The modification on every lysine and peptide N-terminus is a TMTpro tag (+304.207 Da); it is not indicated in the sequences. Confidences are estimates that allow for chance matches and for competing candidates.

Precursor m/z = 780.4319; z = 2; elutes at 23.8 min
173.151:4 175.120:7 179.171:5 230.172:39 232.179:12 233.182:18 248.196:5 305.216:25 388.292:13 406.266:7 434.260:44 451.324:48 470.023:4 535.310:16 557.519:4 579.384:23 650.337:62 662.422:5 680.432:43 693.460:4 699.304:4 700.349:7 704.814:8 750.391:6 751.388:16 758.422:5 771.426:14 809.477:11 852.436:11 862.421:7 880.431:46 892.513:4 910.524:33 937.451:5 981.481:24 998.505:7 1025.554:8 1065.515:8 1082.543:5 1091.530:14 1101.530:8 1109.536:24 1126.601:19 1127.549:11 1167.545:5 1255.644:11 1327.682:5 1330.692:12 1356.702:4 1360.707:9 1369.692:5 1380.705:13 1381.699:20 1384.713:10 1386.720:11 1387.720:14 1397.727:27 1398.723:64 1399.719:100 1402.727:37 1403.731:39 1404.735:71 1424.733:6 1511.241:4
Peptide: ETDTETQK, firm, 99%
PTMs: only the fixed ones
Formula: C53[13C]14H112N12[15N]4O25
Calculated mass: 1558.8336 Da
Explained intensity: 43%
Cleavages seen: 7 of 7
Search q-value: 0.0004
Protein match: Erbin (Erbin, Q80TH2)
Measured neutral mass: 1558.849 Da
Fragment annotation: 451.324 (y1), 579.384 (y2), 680.432 (y3), 809.477 (y4), 910.524 (y5), 1025.554 (y6), 1126.601 (y7), 434.260 (b1), 535.310 (b2), 650.337 (b3), 751.388 (b4), 880.431 (b5), 981.481 (b6), 1109.536 (b7), 662.422 (y3-H2O), 892.513 (y5-H2O), 862.421 (b5-H2O), 1091.530 (b7-H2O), 406.266 (a1), 852.436 (a5), 771.426 (prec-H2O^2+), 305.216 (intact tag)

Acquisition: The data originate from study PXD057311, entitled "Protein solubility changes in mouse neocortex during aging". Material from Mus musculus was analysed. The study examines how protein solubility changes in mouse neocortex during aging, profiling the insoluble proteome (insolubilome) as a readout of proteostasis. Neocortex tissue fractions from mice of different ages were labelled with 18-plex TMT, pooled and fractionated, so every run contains all conditions. Recorded for this sample: run type: fraction series; material: neocortex; fraction: basic pH fraction 30. Digestion was done with trypsin. Acquisition details: instrument Orbitrap Exploris 480, fragmentation HCD.